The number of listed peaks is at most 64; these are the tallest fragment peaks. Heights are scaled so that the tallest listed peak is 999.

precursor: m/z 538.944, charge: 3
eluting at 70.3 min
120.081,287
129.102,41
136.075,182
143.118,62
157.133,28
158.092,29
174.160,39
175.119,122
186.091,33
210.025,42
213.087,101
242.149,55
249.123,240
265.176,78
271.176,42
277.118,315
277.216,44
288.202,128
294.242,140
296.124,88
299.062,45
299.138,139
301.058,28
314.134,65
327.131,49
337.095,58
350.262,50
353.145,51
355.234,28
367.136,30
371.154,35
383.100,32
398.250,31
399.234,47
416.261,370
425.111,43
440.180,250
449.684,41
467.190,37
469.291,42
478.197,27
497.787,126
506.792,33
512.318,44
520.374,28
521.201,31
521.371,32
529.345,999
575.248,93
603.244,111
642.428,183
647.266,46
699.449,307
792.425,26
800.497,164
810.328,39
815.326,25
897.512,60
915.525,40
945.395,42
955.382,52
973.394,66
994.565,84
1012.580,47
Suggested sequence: FEYYPDTGILQLR
Assignment confidence: 99%
PTMs: none | Elemental formula: C76H111N17O22 | Calculated monoisotopic mass: 1613.8090 Da | Bonds covered: 11 of 12 | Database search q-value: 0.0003 | From protein: Hyphally regulated cell wall protein 1 (HYR1, Q5AL03) | Protein's organism: Candida albicans | Observed mass: 1613.810 Da | Residues the ladder does not order: F1-E2
Annotated peaks: 120.081 is F immonium | 136.075 is Y immonium | 158.092 is y_1-NH3 | 175.119 is y_1 | 213.087 is int. PD | 242.149 is int. LQ | 249.123 is a_2 | 265.176 is y_4 2+ | 271.176 is y_2-NH3 | 277.118 is b_2 | 288.202 is y_2 | 296.124 is int. PDT-H2O | 299.138 is int. YY-CO | 314.134 is int. PDT | 327.131 is int. YY | 355.234 is int. ILQ | 371.154 is int. PDTG | 398.250 is y_3-H2O | 399.234 is y_3-NH3 | 416.261 is y_3 | 440.180 is b_3 | 497.787 is y_9-H2O 2+ | 506.792 is y_9 2+ | 512.318 is y_4-NH3 | 529.345 is y_4 | 575.248 is a_4 | 603.244 is b_4 | 642.428 is y_5 | 699.449 is y_6 | 800.497 is y_7 | 815.326 is b_6 | 897.512 is y_8-H2O | 915.525 is y_8 | 945.395 is a_8 | 955.382 is b_8-H2O | 973.394 is b_8 | 994.565 is y_9-H2O | 1012.580 is y_9

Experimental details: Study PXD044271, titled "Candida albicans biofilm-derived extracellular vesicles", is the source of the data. The biological material was derived from Candida albicans. Sample details: strain: SC5314; material: biofilm-derived extracellular vesicles; medium: RPMI 1640 with HEPES; time: 48 h biofilm growth. The proteins had been digested by trypsin. The instrument was Q Exactive HF.